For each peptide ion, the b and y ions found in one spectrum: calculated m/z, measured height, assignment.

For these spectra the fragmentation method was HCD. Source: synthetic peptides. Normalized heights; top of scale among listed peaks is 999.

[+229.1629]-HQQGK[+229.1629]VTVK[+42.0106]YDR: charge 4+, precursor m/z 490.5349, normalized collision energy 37
175.119 519 y1
184.118 150 b1^2
248.147 280 b2^2
290.146 110 y2
312.177 250 b3^2
340.688 300 b4^2
346.547 819 b5^3
361.695 40 y5^2
367.229 999 b1
379.570 260 b6^3
412.219 10 y6^2
413.252 80 b7^3
427.257 20 y8^3
446.264 10 y9^3
453.209 450 y3
495.288 270 b2
519.316 280 b5^2
568.851 110 b6^2
619.375 130 b7^2
623.315 609 y4
640.382 100 y8^2
668.909 569 b8^2
680.368 30 b4
722.383 350 y5
732.922 130 y10^2
753.961 10 b9^2
796.952 20 y11^2
823.431 320 y6
922.499 90 y7

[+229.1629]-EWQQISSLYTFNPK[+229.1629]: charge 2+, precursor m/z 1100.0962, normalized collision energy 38
359.213 390 b1
376.276 330 y1
473.328 999 y2
545.292 210 b2
587.371 130 y3
673.351 340 b3
734.440 100 y4
801.409 450 b4
835.488 120 y5
914.493 210 b5
998.551 70 y6
1001.525 160 b6
1088.557 160 b7
1201.641 100 b8
1285.699 120 y9

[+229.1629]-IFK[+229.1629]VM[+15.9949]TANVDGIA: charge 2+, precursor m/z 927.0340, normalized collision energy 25
343.254 60 b1
490.323 10 b2
588.299 10 y6
597.870 20 b6^2
633.388 50 b7^2
690.410 110 b8^2
739.944 290 b9^2
797.457 719 b10^2
825.968 380 b11^2
847.581 20 b3
882.510 999 b12^2
946.649 30 b4
1093.684 20 b5
1265.769 20 b7
1510.814 10 y12

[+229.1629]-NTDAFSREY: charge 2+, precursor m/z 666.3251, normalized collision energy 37
182.081 110 y1
311.124 20 y2
344.213 210 b1
445.261 80 b2
467.225 50 y3
511.267 190 b7^2
554.257 60 y4
560.288 999 b3
575.788 100 b8^2
631.325 689 b4
701.325 60 y5
772.362 959 y6
778.393 400 b5
865.425 160 b6
887.389 80 y7
988.437 130 y8

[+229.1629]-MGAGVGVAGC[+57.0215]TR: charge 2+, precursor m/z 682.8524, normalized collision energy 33
175.119 699 y1
276.167 170 y2
361.211 999 b1
418.232 380 b2
436.197 40 y3
489.269 519 b3
493.219 160 y4
546.291 410 b4
564.256 270 y5
645.359 559 b5
663.324 90 y6
702.381 689 b6
720.346 539 y7
801.449 559 b7
819.414 110 y8
872.486 330 b8
876.436 380 y9
929.508 220 b9
947.473 190 y10
1004.494 879 y11
1089.538 130 b10
1190.586 130 b11

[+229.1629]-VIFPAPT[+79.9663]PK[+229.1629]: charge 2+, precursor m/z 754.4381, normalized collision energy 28
329.239 170 b1
376.276 30 y1
442.323 200 b2
460.246 10 y6^2
473.328 999 y2
533.780 10 y7^2
589.391 380 b3
686.444 10 b4
751.395 60 y4
757.481 150 b5
919.485 80 y6
1035.548 40 b7
1066.554 20 y7
1179.638 30 y8

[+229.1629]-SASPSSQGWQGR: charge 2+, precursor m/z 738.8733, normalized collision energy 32
175.119 280 y1
232.140 120 y2
317.202 490 b1
360.199 80 y3
388.239 549 b2
475.271 999 b3
501.741 40 y9^2
546.278 40 y4
603.300 150 y5
659.356 170 b5
731.358 100 y6
746.388 160 b6
818.390 110 y7
874.447 300 b7
905.422 80 y8
931.468 430 b8
1002.475 839 y9
1089.507 490 y10
1117.548 240 b9
1160.544 360 y11
1245.606 80 b10
1302.628 170 b11

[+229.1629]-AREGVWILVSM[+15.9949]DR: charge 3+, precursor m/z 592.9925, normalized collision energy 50
175.119 999 y1
229.158 120 b2^2
290.146 160 y2
293.679 60 b3^2
301.207 140 b1
322.190 180 b4^2
371.724 170 b5^2
457.308 50 b2
464.764 430 b6^2
521.306 200 b7^2
524.213 20 y4
577.848 60 b8^2
586.351 40 b3
643.372 120 b4
736.366 10 y6
742.441 250 b5
744.416 70 b11^2
928.520 250 b6
1041.604 60 b7
1154.688 20 b8

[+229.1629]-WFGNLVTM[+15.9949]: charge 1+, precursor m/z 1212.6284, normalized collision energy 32
166.053 20 y1
267.101 30 y2
366.169 10 y3
416.250 380 b1
563.318 280 b2
620.339 170 b3
734.382 779 b4
797.386 10 y7
847.466 999 b5
946.535 889 b6
1047.583 300 b7